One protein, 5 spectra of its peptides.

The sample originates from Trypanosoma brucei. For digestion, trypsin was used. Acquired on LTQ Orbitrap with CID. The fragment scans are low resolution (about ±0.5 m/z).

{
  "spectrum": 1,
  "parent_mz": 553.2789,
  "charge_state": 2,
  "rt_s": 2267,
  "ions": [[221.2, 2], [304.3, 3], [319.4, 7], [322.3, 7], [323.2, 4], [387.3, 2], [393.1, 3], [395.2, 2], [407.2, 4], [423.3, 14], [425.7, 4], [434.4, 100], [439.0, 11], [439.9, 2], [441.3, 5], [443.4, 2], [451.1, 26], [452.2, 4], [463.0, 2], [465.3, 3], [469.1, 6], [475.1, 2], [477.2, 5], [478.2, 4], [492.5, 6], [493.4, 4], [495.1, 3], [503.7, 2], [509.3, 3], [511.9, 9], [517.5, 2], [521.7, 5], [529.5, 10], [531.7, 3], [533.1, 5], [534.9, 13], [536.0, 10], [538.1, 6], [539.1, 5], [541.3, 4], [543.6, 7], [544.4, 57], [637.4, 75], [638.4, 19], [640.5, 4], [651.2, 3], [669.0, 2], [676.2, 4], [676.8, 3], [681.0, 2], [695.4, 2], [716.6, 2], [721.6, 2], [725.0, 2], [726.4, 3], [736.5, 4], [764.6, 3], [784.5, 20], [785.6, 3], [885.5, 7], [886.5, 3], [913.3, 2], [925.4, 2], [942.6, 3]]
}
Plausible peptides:
  YGTFPFAFR 99%
Marked peaks: 221.2: b2; 434.4: y7-H2O(2+); 441.3: a4; 544.4: parent-H2O(2+); 637.4: y5; 638.4: y5+i; 695.4: b6-H2O; 784.5: y6 or b7; 885.5: y7; 886.5: y7+i; 942.6: y8

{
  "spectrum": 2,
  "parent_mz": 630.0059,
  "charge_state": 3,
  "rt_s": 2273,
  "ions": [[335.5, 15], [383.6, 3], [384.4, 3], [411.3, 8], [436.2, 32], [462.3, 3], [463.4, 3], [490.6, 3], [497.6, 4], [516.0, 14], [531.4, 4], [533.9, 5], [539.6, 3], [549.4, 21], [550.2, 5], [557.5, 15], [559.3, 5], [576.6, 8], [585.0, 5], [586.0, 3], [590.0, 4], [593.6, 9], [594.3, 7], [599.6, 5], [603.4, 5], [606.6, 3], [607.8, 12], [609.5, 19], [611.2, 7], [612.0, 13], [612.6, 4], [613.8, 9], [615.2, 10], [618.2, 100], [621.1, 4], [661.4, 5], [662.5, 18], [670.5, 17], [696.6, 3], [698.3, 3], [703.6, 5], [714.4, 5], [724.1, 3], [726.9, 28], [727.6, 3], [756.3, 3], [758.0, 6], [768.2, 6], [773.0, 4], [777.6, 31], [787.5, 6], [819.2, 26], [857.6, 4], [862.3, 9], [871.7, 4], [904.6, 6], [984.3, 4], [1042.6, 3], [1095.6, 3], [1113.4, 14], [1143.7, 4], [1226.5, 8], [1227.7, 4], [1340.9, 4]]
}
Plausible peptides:
  APELPPYTDELLLTTSK 99%
Marked peaks: 335.5: y3; 411.3: b4; 436.2: y4; 531.4: y5-H2O; 549.4: y5; 550.2: y5+i; 557.5: b10(2+); 613.8: b11(2+); 662.5: y6; 670.5: b12(2+); 726.9: b13(2+); 777.6: b14(2+); 819.2: b15-H2O(2+); 871.7: b16(2+); 904.6: y8; 1113.4: b10; 1226.5: b11

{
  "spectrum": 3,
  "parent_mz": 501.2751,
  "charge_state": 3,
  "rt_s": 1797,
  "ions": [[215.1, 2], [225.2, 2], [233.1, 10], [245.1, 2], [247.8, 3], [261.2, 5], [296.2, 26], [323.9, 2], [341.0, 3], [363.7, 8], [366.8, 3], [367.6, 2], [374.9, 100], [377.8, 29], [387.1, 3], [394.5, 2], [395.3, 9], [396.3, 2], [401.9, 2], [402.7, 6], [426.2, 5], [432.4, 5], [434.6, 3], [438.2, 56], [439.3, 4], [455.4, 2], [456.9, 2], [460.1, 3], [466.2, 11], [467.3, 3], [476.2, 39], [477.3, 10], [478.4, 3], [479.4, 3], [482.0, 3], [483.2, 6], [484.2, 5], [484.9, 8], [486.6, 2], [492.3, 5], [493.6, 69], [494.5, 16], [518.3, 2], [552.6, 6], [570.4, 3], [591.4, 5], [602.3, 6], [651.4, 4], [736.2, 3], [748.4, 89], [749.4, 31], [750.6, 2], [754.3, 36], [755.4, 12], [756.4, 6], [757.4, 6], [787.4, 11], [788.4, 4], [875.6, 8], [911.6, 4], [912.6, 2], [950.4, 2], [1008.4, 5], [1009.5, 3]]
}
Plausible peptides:
  HSAVVPYPVLYEK 99%
Marked peaks: 225.2: b2; 296.2: b3 or b6(2+); 374.9: y6(2+); 377.8: b7(2+); 395.3: b4; 396.3: b4+i; 476.2: b9(2+) or b5-H2O; 552.6: y4; 591.4: b6; 651.4: y5; 748.4: y6; 749.4: y6+i; 754.3: b7; 755.4: b7+i; 911.6: y7; 912.6: y7+i

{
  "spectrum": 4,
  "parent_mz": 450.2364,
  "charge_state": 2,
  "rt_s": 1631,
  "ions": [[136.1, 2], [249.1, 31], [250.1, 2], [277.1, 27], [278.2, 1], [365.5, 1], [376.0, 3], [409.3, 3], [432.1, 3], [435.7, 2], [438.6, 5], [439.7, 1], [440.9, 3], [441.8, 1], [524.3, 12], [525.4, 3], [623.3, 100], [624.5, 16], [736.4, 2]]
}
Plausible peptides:
  YIVDSFR 99%
Marked peaks: 249.1: a2; 277.1: b2; 409.3: y3; 524.3: y4; 525.4: y4+i; 623.3: y5; 624.5: y5+i

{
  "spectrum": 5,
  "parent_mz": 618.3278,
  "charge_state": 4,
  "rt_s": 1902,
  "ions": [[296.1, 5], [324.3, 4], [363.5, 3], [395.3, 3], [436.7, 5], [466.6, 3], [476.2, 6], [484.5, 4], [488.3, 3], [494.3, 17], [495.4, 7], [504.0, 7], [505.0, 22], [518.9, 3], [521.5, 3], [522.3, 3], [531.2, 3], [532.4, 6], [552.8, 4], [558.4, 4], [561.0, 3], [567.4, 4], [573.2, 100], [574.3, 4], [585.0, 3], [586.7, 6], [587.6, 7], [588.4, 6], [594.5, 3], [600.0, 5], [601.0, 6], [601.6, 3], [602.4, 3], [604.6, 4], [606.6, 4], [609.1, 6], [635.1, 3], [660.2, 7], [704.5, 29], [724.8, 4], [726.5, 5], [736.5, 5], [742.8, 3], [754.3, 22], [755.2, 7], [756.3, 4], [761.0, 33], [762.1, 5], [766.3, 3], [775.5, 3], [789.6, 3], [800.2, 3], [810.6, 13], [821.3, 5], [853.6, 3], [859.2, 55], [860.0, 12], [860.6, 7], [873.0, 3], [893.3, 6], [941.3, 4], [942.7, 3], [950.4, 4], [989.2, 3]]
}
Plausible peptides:
  HSAVVPYPVLYEKDGEVVGHFK 99%
Marked peaks: 395.3: b4; 488.3: y4; 494.3: b5; 495.4: b5+i; 573.2: y15(3+) or b6-H2O; 704.5: y12(2+); 754.3: b7; 755.2: b7+i; 761.0: y13(2+); 810.6: y14(2+); 859.2: y15(2+); 950.4: b9

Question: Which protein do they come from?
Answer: Aminopeptidase, putative (Tb10.61.1870, Q387N9).

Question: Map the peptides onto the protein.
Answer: YIVDSFR (210-216), YGTFPFAFR (288-296), HSAVVPYPVLYEK (313-325), HSAVVPYPVLYEKDGEVVGHFK (313-334), APELPPYTDELLLTTSK (355-371).

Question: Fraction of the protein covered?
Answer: 55/382 residues (14%).